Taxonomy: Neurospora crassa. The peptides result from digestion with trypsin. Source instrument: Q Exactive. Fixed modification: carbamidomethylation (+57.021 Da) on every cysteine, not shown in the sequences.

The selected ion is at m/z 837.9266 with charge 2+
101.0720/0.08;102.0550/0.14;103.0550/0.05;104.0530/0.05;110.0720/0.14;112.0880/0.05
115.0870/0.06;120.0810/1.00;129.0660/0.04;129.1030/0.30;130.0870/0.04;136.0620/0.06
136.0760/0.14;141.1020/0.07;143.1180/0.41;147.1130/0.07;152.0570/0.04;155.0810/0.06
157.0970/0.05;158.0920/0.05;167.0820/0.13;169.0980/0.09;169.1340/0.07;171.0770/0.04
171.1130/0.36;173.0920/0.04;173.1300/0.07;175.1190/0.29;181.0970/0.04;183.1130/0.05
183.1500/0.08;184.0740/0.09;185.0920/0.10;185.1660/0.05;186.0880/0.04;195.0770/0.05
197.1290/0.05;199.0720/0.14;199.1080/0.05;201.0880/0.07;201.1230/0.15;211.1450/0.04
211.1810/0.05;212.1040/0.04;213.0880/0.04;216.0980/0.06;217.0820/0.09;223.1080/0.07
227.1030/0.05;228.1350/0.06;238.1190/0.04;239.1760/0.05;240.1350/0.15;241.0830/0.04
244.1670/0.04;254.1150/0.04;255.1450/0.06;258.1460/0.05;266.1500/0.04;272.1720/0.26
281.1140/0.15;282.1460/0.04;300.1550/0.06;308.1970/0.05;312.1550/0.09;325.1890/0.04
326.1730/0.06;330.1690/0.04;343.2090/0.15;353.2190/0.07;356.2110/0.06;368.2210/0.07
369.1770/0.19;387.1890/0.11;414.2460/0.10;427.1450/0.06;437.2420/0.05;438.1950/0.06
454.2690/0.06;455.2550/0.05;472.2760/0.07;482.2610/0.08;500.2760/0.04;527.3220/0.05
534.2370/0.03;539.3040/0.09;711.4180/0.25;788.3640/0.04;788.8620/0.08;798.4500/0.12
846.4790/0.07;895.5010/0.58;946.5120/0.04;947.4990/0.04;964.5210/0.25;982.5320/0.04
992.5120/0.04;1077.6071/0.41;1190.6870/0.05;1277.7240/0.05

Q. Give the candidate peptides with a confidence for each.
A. GIESLLS(ph)PSPSLAAPR
Est. probability: 99%
Also possible: none

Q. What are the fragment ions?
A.
  175.1190 y1
  272.1720 y2
  343.2090 y3
  414.2460 y4
  711.4180 y7
  798.4500 y8
  895.5010 y9
  171.1130 b2
  300.1550 b3
  387.1890 b4
  500.2760 b5
  158.0920 y1-17
  255.1450 y2-17
  964.5210 y10-98
  1077.6071 y11-98
  539.3040 y11-98^2+
  1190.6870 y12-98
  1277.7240 y13-98
  282.1460 b3-18
  369.1770 b4-18
  482.2610 b5-18
  143.1180 a2
  472.2760 a5
  240.1350 internal AAP
  312.1550 internal IES-18
  330.1690 internal IES
  353.2190 internal LAAP
  102.0550 imm(E)
  112.0880 imm(R-17)

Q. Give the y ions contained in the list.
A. y1, y2, y3, y4, y7, y8 and y9.

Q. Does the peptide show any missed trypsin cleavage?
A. It has none.